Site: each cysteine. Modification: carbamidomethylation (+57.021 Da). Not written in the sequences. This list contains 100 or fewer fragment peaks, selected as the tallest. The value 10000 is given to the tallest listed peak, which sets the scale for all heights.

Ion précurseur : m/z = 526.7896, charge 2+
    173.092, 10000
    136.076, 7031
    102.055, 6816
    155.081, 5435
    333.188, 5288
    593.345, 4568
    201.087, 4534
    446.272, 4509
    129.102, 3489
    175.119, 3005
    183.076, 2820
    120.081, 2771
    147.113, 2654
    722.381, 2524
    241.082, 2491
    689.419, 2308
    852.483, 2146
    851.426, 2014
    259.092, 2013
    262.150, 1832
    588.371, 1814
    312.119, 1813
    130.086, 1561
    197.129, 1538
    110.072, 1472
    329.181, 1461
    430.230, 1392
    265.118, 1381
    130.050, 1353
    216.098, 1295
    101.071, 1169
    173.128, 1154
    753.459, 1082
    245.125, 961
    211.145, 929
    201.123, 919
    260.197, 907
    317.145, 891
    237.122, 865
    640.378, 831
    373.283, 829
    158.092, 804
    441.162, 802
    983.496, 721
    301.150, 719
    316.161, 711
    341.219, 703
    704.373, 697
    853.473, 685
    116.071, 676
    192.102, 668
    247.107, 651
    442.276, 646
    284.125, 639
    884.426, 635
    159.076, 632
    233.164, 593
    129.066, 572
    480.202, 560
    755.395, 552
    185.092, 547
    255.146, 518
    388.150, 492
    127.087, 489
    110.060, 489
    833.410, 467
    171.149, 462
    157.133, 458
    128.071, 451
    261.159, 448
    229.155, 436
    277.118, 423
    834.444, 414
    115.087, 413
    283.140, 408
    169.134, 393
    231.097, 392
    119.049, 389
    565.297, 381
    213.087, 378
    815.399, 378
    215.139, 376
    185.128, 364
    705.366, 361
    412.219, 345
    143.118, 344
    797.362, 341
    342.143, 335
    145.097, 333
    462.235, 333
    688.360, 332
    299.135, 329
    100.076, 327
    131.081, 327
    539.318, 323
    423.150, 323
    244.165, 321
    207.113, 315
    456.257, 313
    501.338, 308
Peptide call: AEYTSQLIK (high, 90%)
Molecular formula: C47H77N11O16
Matched intensity: 40%
Cleavages seen: 7 of 8
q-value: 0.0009
From protein: Nucleolar protein 2 (NCU02511, Q7SHV1)
Position in protein: 285-293
Taxon: Neurospora crassa
Observed mass: 1051.565 Da
Order not shown by the fragments: A1-E2
Ions assigned:
101.071	imm(Q)
102.055	imm(E)
129.102	y1-H2O
130.086	y1-NH3
136.076	imm(Y)
147.113	y1
173.092	a2
183.076	b2-H2O
201.087	b2
260.197	y2
299.135	TSQ-H2O internal
317.145	TSQ internal
329.181	SQL internal
373.283	y3
430.230	TSQL internal
501.338	y4
588.371	y5
689.419	y6
852.483	y7

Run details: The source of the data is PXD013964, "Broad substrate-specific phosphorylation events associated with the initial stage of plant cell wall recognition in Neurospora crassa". Sampled organism(s): Neurospora crassa. Recorded for this sample: strain: FGSC 2489; genotype: wild type; medium: Vogel's salts, pre-grown on 2% sucrose; treatment: glucomannodextrins; dose: 2 mM; time: 2 minute. Protein cleavage by trypsin. Recorded on Q Exactive.